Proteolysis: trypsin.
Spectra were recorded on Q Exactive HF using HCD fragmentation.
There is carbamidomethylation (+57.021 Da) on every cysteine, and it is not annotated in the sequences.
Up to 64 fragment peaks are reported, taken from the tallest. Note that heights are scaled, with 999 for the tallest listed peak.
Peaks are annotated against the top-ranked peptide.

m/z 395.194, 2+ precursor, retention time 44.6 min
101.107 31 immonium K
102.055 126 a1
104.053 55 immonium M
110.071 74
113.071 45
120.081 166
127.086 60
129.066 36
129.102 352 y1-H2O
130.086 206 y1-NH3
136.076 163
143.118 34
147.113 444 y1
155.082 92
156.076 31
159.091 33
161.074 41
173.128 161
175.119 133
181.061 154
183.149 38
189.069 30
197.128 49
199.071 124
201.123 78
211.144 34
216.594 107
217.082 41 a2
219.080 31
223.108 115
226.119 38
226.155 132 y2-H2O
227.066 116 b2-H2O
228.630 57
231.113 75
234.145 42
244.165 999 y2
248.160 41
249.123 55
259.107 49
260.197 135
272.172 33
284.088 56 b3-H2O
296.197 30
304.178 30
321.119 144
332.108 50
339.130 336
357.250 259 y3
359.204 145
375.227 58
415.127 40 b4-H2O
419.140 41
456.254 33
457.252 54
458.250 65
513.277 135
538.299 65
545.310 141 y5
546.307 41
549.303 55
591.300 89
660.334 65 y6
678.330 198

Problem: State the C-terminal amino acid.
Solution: Lysine, K.

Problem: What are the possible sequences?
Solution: EDGMLPK
Chance of being right: 0.99
Not ruled out: nothing close

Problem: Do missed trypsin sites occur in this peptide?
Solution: There are none.

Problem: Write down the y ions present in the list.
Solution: y1, y2, y3, y5 and y6.